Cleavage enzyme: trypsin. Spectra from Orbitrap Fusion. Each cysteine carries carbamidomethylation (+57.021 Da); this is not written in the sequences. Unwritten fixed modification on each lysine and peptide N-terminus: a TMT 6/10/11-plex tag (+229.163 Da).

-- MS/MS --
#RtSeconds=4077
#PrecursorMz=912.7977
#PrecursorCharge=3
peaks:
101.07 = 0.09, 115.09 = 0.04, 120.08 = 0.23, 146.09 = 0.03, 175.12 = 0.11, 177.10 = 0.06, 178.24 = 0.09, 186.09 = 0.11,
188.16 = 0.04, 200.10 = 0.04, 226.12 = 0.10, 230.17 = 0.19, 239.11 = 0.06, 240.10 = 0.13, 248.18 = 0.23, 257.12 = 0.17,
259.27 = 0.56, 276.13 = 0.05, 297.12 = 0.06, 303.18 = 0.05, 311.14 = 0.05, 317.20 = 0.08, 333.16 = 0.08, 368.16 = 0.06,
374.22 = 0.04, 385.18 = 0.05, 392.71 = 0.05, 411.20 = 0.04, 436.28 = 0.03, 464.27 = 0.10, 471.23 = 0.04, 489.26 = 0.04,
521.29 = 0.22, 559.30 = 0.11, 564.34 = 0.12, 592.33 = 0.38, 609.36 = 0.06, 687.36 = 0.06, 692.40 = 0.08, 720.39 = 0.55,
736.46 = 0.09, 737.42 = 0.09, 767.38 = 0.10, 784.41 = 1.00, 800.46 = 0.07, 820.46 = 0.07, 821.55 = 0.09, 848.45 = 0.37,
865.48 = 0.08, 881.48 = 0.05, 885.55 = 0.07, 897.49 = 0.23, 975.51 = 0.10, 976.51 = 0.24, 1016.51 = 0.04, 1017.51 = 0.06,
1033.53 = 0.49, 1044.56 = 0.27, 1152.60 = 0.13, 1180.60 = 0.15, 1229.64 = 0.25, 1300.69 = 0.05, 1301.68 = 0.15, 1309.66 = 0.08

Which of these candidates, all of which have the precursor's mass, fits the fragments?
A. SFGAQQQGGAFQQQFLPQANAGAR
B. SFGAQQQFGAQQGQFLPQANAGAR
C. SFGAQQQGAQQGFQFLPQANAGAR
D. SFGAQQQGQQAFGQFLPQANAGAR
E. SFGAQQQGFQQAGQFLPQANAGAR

Option E, SFGAQQQGFQQAGQFLPQANAGAR. The b and y ions that match come to 18 for A, 18 for B, 17 for C, 18 for D and 20 for E.

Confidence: near certain
Fragment annotation:
* 175.12 = y1+
* 303.18 = y3+
* 374.22 = y4+
* 559.30 = y6+
* 687.36 = y7+
* 784.41 = y8+
* 392.71 = y8++
* 897.49 = y9+
* 1044.56 = y10+
* 1229.64 = y12+
* 1300.69 = y13+
* 317.20 = b1+
* 464.27 = b2+
* 521.29 = b3+
* 592.33 = b4+
* 720.39 = b5+
* 848.45 = b6+
* 976.51 = b7+
* 1033.53 = b8+
* 1180.60 = b9+
* 471.23 = y5-NH3+
* 767.38 = y8-NH3+
* 1016.51 = b8-NH3+
* 436.28 = a2+
* 564.34 = a4+
* 692.40 = a5+
* 820.46 = a6+
* 1152.60 = a9+
* 186.09 = internal-QG
* 200.10 = internal-AQ
* 226.12 = internal-PQ
* 257.12 = internal-QQ
* 276.13 = internal-FQ
* 333.16 = internal-QGF
* 385.18 = internal-QQQ
* 411.20 = internal-PQAN
* 101.07 = immonium Q
* 120.08 = immonium F
* 230.17 = whole tag